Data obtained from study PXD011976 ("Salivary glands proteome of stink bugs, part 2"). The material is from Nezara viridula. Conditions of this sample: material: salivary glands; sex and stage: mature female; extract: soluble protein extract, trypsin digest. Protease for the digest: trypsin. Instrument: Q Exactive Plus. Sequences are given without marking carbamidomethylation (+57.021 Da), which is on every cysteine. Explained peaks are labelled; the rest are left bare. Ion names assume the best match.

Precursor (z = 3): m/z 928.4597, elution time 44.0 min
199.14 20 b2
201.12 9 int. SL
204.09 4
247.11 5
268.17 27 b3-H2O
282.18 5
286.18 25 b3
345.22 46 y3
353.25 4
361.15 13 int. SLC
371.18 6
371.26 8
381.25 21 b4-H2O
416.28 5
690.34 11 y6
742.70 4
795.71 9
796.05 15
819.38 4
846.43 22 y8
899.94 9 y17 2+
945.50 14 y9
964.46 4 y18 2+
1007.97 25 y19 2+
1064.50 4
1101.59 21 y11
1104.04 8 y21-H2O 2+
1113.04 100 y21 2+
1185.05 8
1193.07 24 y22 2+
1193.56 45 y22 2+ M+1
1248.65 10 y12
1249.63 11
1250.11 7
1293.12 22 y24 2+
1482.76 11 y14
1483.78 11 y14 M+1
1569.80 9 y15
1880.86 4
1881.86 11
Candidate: VVSLCPISENDSPHFGVVGVTEN(deam)GIR (confidence 0.98)
Molecular formula: C120H191N33O41S; Calculated mass: 2782.3596 Da; Mass error: -0.8 ppm; Matched intensity: 82%; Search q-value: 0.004; Protein match: Nuclear pore complex protein Nup155 (NEZAVI_LOCUS9334, A0A9P0HD03); Protein's organism: Nezara viridula; Precursor neutral mass: 2782.357 Da